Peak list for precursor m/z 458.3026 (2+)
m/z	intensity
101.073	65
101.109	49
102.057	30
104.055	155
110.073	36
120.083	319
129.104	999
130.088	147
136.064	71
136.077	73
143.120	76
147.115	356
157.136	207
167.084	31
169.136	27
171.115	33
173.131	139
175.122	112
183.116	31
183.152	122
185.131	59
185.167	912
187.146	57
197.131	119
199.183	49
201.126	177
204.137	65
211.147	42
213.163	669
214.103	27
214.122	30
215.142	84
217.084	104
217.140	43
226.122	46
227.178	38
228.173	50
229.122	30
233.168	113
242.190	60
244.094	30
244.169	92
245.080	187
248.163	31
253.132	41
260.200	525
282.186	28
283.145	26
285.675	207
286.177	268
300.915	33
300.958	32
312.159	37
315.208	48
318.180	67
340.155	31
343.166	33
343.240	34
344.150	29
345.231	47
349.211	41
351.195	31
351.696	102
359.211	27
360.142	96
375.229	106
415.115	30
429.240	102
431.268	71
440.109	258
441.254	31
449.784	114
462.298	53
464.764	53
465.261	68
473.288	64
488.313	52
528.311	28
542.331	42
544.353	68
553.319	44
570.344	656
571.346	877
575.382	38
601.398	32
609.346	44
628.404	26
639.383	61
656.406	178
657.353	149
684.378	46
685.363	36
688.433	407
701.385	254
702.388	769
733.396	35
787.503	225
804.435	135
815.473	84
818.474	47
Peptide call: KVSLIDLK (confidence 0.99)
Modifications: none | Formula: C42H78N10O12 | Monoisotopic mass: 914.5801 Da | Precursor error: +11.5 ppm | Share of listed intensity explained: 25% | Residues whose order the peaks leave open: none
Peak identities: 147.115 [y1+] | 260.200 [y2+] | 375.229 [y3+] | 488.313 [y4+] | 601.398 [y5+] | 688.433 [y6+] | 787.503 [y7+] | 228.173 [b2+] | 315.208 [b3+] | 656.406 [b6+] | 129.104 [y1-H2O+] | 130.088 [y1-NH3+] | 242.190 [y2-H2O+] | 211.147 [b2-NH3+] | 639.383 [b6-NH3+] | 101.109 [a1+]
Probable co-eluting peptide: VIMPQGLR/2 at m/z 457.27, with 175.122 [y1+] | 213.163 [b2+] | 345.231 [y3+] | 473.288 [y4+] | 570.344 [y5+] | 701.385 [y6+]

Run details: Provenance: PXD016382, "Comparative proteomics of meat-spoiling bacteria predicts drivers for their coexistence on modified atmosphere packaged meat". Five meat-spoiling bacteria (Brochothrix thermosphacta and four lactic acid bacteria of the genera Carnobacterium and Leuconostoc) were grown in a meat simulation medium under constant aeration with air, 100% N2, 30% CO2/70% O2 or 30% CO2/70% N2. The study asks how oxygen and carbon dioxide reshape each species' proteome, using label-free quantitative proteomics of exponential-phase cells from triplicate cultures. Sample conditions: material: bacterial cells; medium: meat simulation medium; time: exponential growth phase. Protease: trypsin. Spectra from Q Exactive HF-X, fragmentation method HCD.